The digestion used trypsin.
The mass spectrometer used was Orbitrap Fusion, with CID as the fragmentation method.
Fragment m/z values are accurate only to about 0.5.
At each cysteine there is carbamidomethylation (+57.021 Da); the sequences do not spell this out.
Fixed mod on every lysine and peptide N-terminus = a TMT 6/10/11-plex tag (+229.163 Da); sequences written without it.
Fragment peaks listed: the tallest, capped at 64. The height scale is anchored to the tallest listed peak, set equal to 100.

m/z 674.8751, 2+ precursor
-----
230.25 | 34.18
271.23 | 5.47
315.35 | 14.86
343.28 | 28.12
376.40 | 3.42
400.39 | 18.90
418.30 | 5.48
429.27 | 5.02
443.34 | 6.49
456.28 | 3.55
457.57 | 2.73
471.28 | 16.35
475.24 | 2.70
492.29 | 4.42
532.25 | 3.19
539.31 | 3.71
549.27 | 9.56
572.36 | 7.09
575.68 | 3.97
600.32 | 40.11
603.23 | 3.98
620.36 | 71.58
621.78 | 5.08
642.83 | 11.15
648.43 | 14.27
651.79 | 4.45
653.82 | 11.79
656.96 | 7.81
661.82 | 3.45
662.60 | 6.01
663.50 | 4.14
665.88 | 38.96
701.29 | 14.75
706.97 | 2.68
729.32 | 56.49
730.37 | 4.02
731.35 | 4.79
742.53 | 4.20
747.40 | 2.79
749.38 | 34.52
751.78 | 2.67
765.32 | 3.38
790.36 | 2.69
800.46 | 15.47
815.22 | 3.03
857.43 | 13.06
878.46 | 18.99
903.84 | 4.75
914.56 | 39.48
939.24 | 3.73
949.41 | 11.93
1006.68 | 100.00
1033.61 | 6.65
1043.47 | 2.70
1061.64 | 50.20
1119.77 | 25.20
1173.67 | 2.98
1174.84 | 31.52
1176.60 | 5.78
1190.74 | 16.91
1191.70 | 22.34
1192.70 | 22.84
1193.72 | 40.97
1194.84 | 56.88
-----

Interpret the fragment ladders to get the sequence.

The neutral mass of the precursor (m/z 674.8751, 2+) is 1347.736 Da.

y series | from C-terminus | start H2O + H+ (19.018):
y? 492.29: +473.27 = an unassigned stretch
y? 549.27: +56.98 = G
y? 620.36: +71.09 = A
y? 749.38: +129.02 = E
y? 878.46: +129.08 = E
y? 949.41: +70.95 = A
y? 1006.68: +57.27 = G
From the last y ion to the intact peptide (MH+): 342.06 = L/I with the terminal +229.16

From a start of one proton (1.007), the b ions read from the N-terminal end:
b1 343.28: +342.27 = L/I with the terminal +229.16
b2 400.39: +57.11 = G
b3 471.28: +70.89 = A
b4 600.32: +129.04 = E
b5 729.32: +129.00 = E
b6 800.46: +71.14 = A
b7 857.43: +56.97 = G
b8 914.56: +57.13 = G
b9 1061.64: +147.08 = F
b10 1174.84: +113.20 = L/I
Delta (MH+ - H2O - last b): 155.89 = R

It matches LGAEEAGGFLR, which is 1347.735 Da by calculation. These steps cannot tell L from I.

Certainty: very strong
Assignments:
492.29 → y4
549.27 → y5
620.36 → y6
749.38 → y7
878.46 → y8
949.41 → y9
1006.68 → y10
343.28 → b1
400.39 → b2
471.28 → b3
600.32 → b4
729.32 → b5
800.46 → b6
857.43 → b7
914.56 → b8
1061.64 → b9
1174.84 → b10
271.23 → y2-NH3
418.30 → y3-NH3
532.25 → y5-NH3
731.35 → y7-H2O
1043.47 → b9-H2O
315.35 → a1
443.34 → a3
572.36 → a4
1033.61 → a9
665.88 → precursor-H2O^2+
730.37 → b5 M+1